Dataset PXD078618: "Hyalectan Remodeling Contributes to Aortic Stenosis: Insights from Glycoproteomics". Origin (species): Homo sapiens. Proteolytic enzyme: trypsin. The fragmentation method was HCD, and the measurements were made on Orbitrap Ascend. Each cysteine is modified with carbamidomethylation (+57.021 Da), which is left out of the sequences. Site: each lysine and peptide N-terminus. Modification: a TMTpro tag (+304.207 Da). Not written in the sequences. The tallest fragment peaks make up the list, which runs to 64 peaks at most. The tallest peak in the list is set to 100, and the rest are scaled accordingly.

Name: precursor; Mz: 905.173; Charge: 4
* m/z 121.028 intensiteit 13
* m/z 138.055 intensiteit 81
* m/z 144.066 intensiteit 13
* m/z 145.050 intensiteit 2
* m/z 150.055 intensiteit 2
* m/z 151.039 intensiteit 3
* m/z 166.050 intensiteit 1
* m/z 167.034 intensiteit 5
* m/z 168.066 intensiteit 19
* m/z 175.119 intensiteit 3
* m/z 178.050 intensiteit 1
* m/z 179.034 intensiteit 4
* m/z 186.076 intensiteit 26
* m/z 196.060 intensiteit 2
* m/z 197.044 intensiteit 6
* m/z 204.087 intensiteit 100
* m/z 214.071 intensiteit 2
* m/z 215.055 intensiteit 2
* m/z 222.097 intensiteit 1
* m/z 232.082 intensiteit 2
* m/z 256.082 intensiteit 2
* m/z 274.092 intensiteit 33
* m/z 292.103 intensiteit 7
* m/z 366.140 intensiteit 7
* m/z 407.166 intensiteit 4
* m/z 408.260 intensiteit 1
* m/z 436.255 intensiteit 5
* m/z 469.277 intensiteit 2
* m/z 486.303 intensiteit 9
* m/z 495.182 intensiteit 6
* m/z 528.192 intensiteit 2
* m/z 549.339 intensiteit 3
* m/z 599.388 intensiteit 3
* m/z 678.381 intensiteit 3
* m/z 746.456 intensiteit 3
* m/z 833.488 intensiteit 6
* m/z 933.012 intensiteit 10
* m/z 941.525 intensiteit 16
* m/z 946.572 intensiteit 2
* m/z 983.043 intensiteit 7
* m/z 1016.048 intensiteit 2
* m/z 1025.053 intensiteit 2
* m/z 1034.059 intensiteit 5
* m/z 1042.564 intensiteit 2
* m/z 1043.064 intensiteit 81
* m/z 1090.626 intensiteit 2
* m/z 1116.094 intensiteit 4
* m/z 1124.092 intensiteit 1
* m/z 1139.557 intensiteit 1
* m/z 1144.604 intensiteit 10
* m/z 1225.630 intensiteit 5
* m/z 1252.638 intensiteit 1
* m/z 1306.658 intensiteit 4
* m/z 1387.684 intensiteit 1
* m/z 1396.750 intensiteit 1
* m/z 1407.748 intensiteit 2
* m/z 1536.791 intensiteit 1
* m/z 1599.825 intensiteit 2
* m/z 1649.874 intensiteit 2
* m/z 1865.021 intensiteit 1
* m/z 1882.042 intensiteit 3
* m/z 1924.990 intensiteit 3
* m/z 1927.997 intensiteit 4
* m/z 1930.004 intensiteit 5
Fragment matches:
mz,ion
138.055,ox HexNAc fragment
144.066,ox HexNAc fragment
168.066,ox HexNAc-2H2O
175.119,y(1)
186.076,ox HexNAc-H2O
204.087,ox HexNAc
274.092,ox NeuAc-H2O
292.103,ox NeuAc
366.140,ox HexHexNAc
408.260,a(1)
436.255,b(1)
469.277,y(4)-NH3
486.303,y(4)
528.192,ox Hex2HexNAc
549.339,b(2)
599.388,y(5)
678.381,b(3)
746.456,y(6)
833.488,y(7)
941.525,Y0++
946.572,y(8)
1043.064,Y1++
1090.626,y(10)
1116.094,Y1+Fuc++
1144.604,Y2++
1225.630,Y3++
1306.658,Y4++
1387.684,Y5++
1396.750,b(10)
1882.042,Y0
Leading candidate: MIEN[Glycan:HexNAc4Hex3Fuc1NeuAc1]GSLSFLPTLR
Conf.: probable
Alternatives: none found
Formula: C145[13C]7H250N24[15N]2O71S
Calculated mass: 3616.6647 Da
Matched intensity: 80%
Bonds covered: 10 of 13
Organism: Homo sapiens
Precursor neutral mass: 3616.663 Da
Stretches of unproven order: G5-S6, P11-L13